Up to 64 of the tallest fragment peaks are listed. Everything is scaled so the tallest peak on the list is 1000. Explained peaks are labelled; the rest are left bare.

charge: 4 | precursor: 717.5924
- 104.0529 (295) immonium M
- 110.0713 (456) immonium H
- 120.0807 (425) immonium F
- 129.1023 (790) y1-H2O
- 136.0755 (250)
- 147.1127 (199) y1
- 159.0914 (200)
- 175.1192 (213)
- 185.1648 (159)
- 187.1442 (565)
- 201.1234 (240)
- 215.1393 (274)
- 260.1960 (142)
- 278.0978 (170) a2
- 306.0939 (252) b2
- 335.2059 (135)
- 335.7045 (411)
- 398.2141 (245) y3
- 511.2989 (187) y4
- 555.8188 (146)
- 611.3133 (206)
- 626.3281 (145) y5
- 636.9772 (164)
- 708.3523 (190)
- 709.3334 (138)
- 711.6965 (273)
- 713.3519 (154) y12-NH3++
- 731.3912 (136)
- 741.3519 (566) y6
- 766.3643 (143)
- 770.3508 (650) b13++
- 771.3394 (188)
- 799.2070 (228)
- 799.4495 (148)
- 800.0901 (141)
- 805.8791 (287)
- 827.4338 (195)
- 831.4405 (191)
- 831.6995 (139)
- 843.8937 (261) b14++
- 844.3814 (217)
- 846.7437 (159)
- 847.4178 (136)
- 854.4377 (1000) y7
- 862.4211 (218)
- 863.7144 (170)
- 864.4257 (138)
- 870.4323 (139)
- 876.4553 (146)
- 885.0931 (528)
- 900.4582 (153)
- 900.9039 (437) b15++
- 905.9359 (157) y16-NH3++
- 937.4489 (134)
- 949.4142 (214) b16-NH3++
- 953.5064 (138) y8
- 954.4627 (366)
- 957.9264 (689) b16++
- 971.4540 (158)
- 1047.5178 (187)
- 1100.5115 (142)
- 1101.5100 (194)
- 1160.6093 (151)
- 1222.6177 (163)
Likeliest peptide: MC[Propionamide]FVNKMDRTGANFNNVLDDIHNK
Chance of being right: 40%
Also possible: none in contention
Measured neutral mass: 2866.340 Da

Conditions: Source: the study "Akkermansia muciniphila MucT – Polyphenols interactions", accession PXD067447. Source organism: Akkermansia muciniphila ATCC BAA-835. Enzyme used for proteolysis: trypsin. Note that the data were acquired on Orbitrap Exploris 480 with HCD fragmentation.